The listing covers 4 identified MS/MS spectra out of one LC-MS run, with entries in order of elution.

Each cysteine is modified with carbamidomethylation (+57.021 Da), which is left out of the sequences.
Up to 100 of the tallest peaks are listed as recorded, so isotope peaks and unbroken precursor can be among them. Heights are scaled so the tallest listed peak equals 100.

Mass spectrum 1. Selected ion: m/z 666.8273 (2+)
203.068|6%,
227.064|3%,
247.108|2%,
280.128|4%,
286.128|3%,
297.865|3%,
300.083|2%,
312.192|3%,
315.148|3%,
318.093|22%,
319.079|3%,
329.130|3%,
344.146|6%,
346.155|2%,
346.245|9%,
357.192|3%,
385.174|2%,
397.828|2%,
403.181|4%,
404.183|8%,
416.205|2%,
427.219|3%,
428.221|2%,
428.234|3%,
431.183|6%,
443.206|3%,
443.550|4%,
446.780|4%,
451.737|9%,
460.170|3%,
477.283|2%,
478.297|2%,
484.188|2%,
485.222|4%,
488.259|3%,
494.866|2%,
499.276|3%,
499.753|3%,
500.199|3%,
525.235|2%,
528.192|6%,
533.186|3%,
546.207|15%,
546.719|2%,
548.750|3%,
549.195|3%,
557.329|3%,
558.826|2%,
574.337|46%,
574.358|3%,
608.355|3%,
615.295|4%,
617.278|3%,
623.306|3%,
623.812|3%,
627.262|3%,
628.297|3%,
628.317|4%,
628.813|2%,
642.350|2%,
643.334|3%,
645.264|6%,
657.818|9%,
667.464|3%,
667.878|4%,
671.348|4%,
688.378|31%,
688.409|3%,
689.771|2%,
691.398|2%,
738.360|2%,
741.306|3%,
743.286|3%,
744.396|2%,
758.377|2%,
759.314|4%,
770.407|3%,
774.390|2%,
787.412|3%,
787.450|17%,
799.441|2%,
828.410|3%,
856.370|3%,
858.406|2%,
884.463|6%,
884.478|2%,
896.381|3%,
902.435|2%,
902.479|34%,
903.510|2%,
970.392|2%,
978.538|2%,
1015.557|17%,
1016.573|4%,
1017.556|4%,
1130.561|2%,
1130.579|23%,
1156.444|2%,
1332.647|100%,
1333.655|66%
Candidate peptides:
  SDDLDVNPMKAK (firm)
Ions assigned:
* 203.07 = b2
* 300.08 = b3-H2O
* 318.09 = b3
* 344.15 = int(DDL)
* 346.25 = y3
* 357.19 = int(PMK)
* 403.18 = a4
* 428.23 = int(PMKA)
* 431.18 = b4
* 451.74 = y8 2+
* 477.28 = y4
* 499.28 = y9-H2O 2+
* 528.19 = b5-H2O
* 546.21 = b5
* 574.34 = y5
* 617.28 = a6
* 623.31 = y11 2+
* 623.81 = y11 2+ isotope
* 627.26 = b6-H2O
* 645.26 = b6
* 657.82 = prec-H2O 2+
* 671.35 = y6-NH3
* 688.38 = y6
* 741.31 = b7-H2O
* 759.31 = b7
* 770.41 = y7-NH3
* 787.45 = y7
* 856.37 = b8
* 884.46 = y8-H2O
* 902.48 = y8
* 970.39 = b9-NH3
* 1015.56 = y9
* 1130.58 = y10
* 1332.65 = prec
* 1333.66 = prec isotope

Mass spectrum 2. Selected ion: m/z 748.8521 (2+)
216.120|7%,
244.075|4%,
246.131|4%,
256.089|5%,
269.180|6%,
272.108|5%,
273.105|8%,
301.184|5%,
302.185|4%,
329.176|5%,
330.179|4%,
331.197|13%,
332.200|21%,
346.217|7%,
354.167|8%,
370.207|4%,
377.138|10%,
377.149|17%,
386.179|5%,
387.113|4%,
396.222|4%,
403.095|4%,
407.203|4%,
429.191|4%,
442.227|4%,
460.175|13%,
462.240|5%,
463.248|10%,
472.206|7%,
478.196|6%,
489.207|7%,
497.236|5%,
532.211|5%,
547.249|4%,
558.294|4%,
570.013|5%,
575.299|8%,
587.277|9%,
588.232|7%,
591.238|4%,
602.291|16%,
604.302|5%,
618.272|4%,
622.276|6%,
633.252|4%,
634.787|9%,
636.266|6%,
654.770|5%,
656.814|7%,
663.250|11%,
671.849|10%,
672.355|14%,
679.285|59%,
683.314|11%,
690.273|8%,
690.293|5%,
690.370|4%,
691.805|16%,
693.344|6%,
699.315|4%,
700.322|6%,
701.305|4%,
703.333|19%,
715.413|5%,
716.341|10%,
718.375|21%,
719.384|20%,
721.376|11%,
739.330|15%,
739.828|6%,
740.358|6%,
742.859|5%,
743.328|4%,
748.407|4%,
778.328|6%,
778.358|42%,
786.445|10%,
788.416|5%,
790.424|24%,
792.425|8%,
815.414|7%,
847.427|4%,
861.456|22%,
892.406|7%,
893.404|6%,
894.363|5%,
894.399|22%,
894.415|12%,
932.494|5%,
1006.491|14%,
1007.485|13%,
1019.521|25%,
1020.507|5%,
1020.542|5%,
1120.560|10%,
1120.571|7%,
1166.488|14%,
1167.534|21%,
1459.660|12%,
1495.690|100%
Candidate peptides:
  NDFTSAAAGVQYPR (good)
Ions assigned:
* 377.15 = b3
* 460.18 = b4-H2O
* 478.20 = b4
* 636.27 = b6
* 683.31 = y13-NH3 2+
* 690.27 = b7-NH3
* 740.36 = prec-NH3 2+
* 778.33 = b8
* 790.42 = y7
* 861.46 = y8
* 932.49 = y9
* 1019.52 = y10
* 1120.57 = y11
Probable co-eluting peptide: LGGTCLNVGCMPSK (2+, m/z 747.35): y3 331.20, y4 462.24, y6 679.29, b7 716.34, y7 778.36, y8 892.41

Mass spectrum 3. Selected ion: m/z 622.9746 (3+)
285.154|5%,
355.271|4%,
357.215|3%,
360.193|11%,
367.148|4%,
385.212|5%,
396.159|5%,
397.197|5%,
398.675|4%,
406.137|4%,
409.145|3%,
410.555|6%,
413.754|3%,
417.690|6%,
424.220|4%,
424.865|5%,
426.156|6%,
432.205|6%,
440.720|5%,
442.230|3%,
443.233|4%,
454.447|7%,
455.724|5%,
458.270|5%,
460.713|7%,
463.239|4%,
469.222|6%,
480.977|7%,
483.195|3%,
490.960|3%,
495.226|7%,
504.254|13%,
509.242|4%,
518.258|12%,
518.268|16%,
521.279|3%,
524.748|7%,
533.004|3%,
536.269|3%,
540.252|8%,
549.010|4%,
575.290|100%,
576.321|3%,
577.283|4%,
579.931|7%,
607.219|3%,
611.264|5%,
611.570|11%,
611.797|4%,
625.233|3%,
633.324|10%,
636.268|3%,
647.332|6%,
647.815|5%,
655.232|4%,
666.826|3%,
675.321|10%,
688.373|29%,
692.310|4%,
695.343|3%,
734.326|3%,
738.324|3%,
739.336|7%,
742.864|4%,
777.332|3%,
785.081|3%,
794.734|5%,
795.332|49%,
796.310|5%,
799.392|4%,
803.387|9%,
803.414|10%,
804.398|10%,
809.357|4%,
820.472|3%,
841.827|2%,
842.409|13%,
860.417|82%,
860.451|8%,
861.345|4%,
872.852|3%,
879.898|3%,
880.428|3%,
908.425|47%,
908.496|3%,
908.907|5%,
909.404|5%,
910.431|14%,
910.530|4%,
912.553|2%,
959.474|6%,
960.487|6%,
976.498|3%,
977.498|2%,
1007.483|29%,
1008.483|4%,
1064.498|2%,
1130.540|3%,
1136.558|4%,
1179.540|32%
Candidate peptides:
  DGNHSGGLGLVGDIGGTNAR (firm)
Ions assigned:
* 285.15 = int(GGLG)
* 360.19 = y3
* 396.16 = int(GNHS)
* 443.23 = y4-H2O
* 504.25 = b11 2+
* 518.27 = y5
* 575.29 = y6
* 607.22 = b7-H2O
* 625.23 = b7
* 675.32 = b15 2+
* 688.37 = y7
* 738.32 = b8
* 777.33 = b9-H2O
* 795.33 = b9
* 803.39 = y8
* 842.41 = y9-H2O
* 860.42 = y9
* 880.43 = a10
* 908.43 = b10
* 959.47 = y10
* 1007.48 = b11
* 1008.48 = b11 isotope
* 1064.50 = b12
* 1179.54 = b13

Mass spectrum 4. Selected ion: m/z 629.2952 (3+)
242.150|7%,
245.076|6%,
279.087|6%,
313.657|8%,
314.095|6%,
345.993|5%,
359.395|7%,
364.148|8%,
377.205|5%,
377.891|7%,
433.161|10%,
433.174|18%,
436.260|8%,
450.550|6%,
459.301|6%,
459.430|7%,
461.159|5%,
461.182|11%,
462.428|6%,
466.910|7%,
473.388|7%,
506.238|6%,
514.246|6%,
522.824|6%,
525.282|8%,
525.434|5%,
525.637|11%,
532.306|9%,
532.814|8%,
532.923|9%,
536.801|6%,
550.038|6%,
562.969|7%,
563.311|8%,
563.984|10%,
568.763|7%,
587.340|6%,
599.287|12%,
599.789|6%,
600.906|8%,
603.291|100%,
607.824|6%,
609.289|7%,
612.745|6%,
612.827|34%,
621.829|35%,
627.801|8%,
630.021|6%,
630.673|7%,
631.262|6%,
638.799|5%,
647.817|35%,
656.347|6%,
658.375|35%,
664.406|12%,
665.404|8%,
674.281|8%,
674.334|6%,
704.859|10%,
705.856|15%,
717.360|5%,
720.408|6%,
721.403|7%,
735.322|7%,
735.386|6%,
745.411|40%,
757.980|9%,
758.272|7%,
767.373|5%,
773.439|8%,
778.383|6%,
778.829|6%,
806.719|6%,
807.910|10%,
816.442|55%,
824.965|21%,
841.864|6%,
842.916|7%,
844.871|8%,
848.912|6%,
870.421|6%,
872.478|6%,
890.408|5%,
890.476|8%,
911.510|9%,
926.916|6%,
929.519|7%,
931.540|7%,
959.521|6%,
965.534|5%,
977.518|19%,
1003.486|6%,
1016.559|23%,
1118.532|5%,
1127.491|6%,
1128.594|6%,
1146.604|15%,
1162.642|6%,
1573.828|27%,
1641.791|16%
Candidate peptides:
  EDSFLPHGLASEPMAER (good)
Ions assigned:
* 242.15 = int(GLA)
* 245.08 = b2
* 314.10 = b3-H2O
* 506.24 = y4
* 599.29 = y11 2+
* 599.79 = y11 2+ isotope
* 603.29 = y5
* 647.82 = y12 2+
* 890.41 = y8
* 1003.49 = y9
* 1641.79 = y15

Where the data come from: The sample comes from Caulobacter vibrioides NA1000. Sample conditions: strain: NA1000; medium: PYE. The protease here was trypsin. Data acquired on timsTOF Pro.